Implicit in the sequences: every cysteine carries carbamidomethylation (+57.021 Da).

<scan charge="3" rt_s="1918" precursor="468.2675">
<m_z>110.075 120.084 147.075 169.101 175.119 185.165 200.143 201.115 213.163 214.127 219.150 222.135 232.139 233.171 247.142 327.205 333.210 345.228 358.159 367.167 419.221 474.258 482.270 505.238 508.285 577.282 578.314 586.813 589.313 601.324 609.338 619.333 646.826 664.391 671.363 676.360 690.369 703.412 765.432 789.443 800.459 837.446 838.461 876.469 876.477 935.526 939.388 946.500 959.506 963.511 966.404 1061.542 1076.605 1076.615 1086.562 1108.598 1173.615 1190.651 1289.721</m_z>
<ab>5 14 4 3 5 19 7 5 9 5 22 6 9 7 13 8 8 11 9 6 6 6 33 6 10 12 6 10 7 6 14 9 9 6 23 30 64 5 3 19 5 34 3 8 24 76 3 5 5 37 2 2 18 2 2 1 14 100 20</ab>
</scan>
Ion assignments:
175.119 y1+ +R
232.139 y2+ +G
345.228 y3+ +L
619.333 y5+ +HH
676.360 y6+ +G
789.443 y7+ +L
876.477 y8+ +S
963.511 y9+ +S
1076.605 y10+ +L
1190.651 y11+ +N
1289.721 y12+ +V
213.163 b2+ +IV
327.205 b3+ +N
946.500 y9-NH3+
1173.615 y11-NH3+
586.813 y11-H2O++
185.165 a2+
Candidates, best first: {"IVNLSSLGHHLGR": "very high"}
Mods: none | Error: -2.4 ppm | Matched intensity: 42% | Bond coverage: 11 of 12 | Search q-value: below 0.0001 | Residues the ladder does not order: none

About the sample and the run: Protease used: trypsin.